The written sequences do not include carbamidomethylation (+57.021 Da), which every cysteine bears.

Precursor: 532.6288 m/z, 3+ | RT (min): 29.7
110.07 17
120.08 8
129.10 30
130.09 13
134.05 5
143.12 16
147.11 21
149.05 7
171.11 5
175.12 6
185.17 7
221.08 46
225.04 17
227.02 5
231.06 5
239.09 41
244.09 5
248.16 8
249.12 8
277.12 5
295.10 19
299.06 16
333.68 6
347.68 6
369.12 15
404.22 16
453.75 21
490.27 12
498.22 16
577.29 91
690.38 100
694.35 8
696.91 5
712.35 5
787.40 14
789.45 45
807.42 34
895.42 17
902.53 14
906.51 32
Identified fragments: 147.11 [y(1)], 248.16 [y(2)], 490.27 [y(4)], 577.29 [y(5)], 690.38 [y(6)], 789.45 [y(7)], 902.53 [y(8)], 498.22 [b(4)], 694.35 [b(6)], 347.68 [b(6)^2+], 807.42 [b(7)], 404.22 [b(7)^2+], 453.75 [b(8)^2+], 129.10 [y(1)-H2O], 130.09 [y(1)-NH3], 110.07 [immonium H]
Candidate: M(ox)GHRPVLVLSQNTK
How sure: 0.99
Runners-up: none close
PTMs: oxidation on M1
Molecular formula: C68H118N22O20S
Explained intensity: 59%
Protein match: T-complex protein 1 subunit gamma (CCT3, P49368)
Protein's organism: Homo sapiens
Observed mass: 1594.865 Da
Residues whose order the peaks leave open: M1-R4, P5-V6, Q11-N12

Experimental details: The sample was sourced from Homo sapiens. Protease used: trypsin. Spectra were acquired by HCD fragmentation.